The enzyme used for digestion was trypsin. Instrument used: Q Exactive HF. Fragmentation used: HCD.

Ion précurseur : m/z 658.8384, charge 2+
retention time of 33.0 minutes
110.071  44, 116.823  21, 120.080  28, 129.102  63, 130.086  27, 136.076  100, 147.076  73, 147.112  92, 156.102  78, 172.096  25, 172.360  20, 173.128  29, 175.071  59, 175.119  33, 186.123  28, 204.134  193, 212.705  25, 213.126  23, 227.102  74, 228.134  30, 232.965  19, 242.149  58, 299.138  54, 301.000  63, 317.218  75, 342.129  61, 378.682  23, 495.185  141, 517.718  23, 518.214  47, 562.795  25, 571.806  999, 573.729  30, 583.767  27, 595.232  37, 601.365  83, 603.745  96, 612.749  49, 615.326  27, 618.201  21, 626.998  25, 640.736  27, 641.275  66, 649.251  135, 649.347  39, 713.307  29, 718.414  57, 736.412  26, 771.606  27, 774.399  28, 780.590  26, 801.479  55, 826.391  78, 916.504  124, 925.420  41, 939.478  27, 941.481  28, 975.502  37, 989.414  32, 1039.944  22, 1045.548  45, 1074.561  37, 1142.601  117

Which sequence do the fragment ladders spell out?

Precursor m/z 658.8384 at 2+ works out to 1315.662 Da neutral mass.

Starting from water plus a proton (19.018), the y series reads from the C-terminus:
y1 147.112: +128.094 = K
y2 204.134: +57.022 = G
y3 317.218: +113.084 = L/I
y? 601.365: +284.147 = a mass that would fit F + H, or Q + R
y? 801.479: +200.114 = a mass that would fit L/I + S, or T + V
y? 916.504: +115.025 = D
y? 1045.548: +129.044 = E
y? 1142.601: +97.053 = P
Delta mass, final y ion to intact peptide (MH+): 174.07 = a mass that would fit S + S

That gives (174.07 Da)PED(200.114 Da)(284.147 Da)LGK; these steps do not settle the rest. Each L may be isoleucine.

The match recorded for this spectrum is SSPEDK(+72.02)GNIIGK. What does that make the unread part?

174.07 Da is SS, whose residues add up to 174.064.
200.114 Da is K(+72.02), whose residues add up to 200.116.
284.147 Da is GNI, whose residues add up to 284.148.
The whole peptide comes to 1315.662 Da, against 1315.662 measured.

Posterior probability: 90%
Marked peaks:
147.112 → y1
204.134 → y2
317.218 → y3
601.365 → y6
801.479 → y7
916.504 → y8
1045.548 → y9
1142.601 → y10
571.806 → y10++
615.326 → y11++
175.071 → b2
129.102 → y1-H2O
130.086 → y1-NH3
186.123 → y2-H2O
562.795 → y10-H2O++
147.076 → a2
227.102 → internal PE
228.134 → internal NI
342.129 → internal PED
713.307 → internal PEDK(+72.02)GN